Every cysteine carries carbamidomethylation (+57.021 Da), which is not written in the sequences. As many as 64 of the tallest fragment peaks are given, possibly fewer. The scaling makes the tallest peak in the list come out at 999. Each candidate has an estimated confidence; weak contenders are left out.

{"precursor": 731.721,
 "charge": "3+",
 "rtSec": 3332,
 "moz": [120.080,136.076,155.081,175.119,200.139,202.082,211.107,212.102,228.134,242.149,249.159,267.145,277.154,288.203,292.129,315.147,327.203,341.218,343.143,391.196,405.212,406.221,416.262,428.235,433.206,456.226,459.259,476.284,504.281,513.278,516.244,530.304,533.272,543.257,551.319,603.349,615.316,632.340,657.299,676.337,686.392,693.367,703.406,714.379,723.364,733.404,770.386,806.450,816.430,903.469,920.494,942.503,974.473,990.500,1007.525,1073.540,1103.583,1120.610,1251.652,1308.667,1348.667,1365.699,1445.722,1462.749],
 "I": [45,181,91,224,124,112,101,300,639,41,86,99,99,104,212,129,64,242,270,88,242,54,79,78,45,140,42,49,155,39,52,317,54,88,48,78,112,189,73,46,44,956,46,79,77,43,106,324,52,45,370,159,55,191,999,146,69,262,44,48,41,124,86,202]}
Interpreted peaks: 175.119 is y1+, 288.203 is y2+, 416.262 is y3+, 530.304 is y4+, 693.367 is y5+, 806.450 is y6+, 920.494 is y7+, 1007.525 is y8+, 1120.610 is y9+, 1251.652 is y10+, 1308.667 is y11+, 1365.699 is y12+, 1462.749 is y13+, 228.134 is b2+, 341.218 is b3+, 504.281 is b4+, 632.340 is b5+, 942.503 is b9+, 1073.540 is b10+, 513.278 is y4-NH3+, 676.337 is y5-NH3+, 903.469 is y7-NH3+, 990.500 is y8-NH3+, 1103.583 is y9-NH3+, 1348.667 is y12-NH3+, 1445.722 is y13-NH3+, 723.364 is y13-NH3++, 211.107 is b2-NH3+, 615.316 is b5-NH3+, 714.379 is b6-NH3+, 200.139 is a2+, 476.284 is a4+, 155.081 is PG internal, 202.082 is SN internal, 212.102 is PGG internal, 242.149 is QL internal, 249.159 is LY-CO internal, 277.154 is LY internal, 292.129 is YQ internal, 343.143 is PGGM internal, 391.196 is YQV internal, 405.212 is QLY internal, 456.226 is PGGMI internal, 533.272 is QLYQ internal, 543.257 is PGGMIS internal, 136.076 is imm. Y
Peptide candidates: {"VQLYQVPGGMISNLYNQLR": "near certain, 99%"}
Chemical formula: C98H157N27O28S
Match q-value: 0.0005
From protein: Oxaloacetate decarboxylase alpha subunit (lpg0466, Q5ZYA6)
Organism: Legionella pneumophila
Measured neutral mass: 2192.141 Da
Stretches of unproven order: V1-Q2

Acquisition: The study's record names Legionella pneumophila subsp. pneumophila and Legionella pneumophila subsp. pneumophila str. Philadelphia 1. Conditions of this sample: strain: Philadelphia 1 (ATCC 33152); extract: StrepXT affinity purification, SDS-PAGE gel band. Proteins were digested with trypsin. Data acquired on Orbitrap Exploris 240.